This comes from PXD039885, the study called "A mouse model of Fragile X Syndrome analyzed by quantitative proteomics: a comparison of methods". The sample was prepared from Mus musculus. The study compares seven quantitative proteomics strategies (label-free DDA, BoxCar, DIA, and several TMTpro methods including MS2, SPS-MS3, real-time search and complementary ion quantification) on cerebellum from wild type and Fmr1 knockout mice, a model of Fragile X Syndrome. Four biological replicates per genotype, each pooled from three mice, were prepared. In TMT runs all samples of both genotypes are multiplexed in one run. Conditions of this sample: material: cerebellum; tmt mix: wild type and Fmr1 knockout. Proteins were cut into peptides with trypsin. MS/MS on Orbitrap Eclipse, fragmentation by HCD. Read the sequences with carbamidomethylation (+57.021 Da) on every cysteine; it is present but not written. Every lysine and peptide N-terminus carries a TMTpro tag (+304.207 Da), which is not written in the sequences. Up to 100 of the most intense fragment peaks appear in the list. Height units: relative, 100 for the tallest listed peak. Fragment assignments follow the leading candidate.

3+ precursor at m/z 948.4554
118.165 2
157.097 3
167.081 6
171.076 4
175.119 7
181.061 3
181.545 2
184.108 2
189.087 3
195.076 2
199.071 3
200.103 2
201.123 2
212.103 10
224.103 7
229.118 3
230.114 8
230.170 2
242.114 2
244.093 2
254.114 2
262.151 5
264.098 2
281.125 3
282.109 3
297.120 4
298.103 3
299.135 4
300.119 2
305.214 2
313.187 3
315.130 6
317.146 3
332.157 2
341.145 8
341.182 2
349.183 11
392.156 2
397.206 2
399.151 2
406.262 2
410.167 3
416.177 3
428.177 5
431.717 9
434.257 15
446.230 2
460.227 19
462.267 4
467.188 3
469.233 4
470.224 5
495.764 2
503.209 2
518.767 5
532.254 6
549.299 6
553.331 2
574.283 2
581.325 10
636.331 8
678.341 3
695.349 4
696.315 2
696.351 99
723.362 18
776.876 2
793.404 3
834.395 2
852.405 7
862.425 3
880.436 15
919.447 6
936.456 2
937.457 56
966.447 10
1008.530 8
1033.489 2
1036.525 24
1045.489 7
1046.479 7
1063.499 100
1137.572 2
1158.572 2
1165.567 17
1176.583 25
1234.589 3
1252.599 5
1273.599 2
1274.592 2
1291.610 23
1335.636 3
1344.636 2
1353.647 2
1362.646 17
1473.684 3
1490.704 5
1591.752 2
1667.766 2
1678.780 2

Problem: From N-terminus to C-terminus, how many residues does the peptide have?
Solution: Peptide length = 24 residues.

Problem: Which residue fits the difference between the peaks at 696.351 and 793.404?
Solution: A residue mass of 97.053, that of proline (P), matches the observed gap of 97.053.

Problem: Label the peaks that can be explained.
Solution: [(175.119, "y1 +R"), (262.151, "y2 +S"), (349.183, "y3 +S"), (462.267, "y4 +L"), (549.299, "y5 +S"), (636.331, "y6 +S"), (723.362, "y7 +S"), (852.405, "y8 +E"), (966.447, "y9 +N"), (1063.499, "y10 +P"), (532.254, "y10++"), (1176.583, "y11 +L"), (1291.610, "y12 +D"), (1362.646, "y13 +A"), (1490.704, "y14 +Q"), (1591.752, "y15 +T"), (1678.780, "y16 +S"), (434.257, "b1 +E"), (581.325, "b2 +F"), (696.351, "b3 +D"), (793.404, "b4 +P"), (880.436, "b5 +S"), (937.457, "b6 +G"), (1036.525, "b7 +V"), (1165.567, "b8 +E"), (1252.599, "b9 +S"), (1353.647, "b10 +T"), (1667.766, "b13 +QAD"), (332.157, "y3-NH3"), (834.395, "y8-H2O"), (1045.489, "y10-H2O"), (1046.479, "y10-NH3"), (1158.572, "y11-H2O"), (1273.599, "y12-H2O"), (1274.592, "y12-NH3"), (1344.636, "y13-H2O"), (1473.684, "y14-NH3"), (678.341, "b3-H2O"), (862.425, "b5-H2O"), (919.447, "b6-H2O"), (1234.589, "b9-H2O"), (1335.636, "b10-H2O"), (406.262, "a1"), (553.331, "a2"), (1008.530, "a7"), (1137.572, "a8"), (157.097, "internal-GV"), (171.076, "internal-ST-H2O"), (184.108, "internal-PN-CO"), (189.087, "internal-ST"), (200.103, "internal-QA"), (201.123, "internal-SL"), (212.103, "internal-PN"), (224.103, "internal-PSG-H2O"), (229.118, "internal-VE"), (230.114, "internal-TQ"), (242.114, "internal-PSG"), (244.093, "internal-NE"), (282.109, "internal-DPS-H2O"), (299.135, "internal-STQ-H2O"), (300.119, "internal-DPS"), (315.130, "internal-QAD"), (317.146, "internal-STQ"), (341.145, "internal-PNE"), (341.182, "internal-PSGV"), (397.206, "internal-ADLP"), (416.177, "internal-TQAD"), (428.177, "internal-PNES"), (470.224, "internal-PSGVE"), (305.214, "tag ion")]

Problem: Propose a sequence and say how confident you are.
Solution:
* EFDPSGVESTQADLPNESSSLSSR, 99%

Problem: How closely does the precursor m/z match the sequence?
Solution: Against the calculated m/z of 948.4549, the error is +0.5 ppm.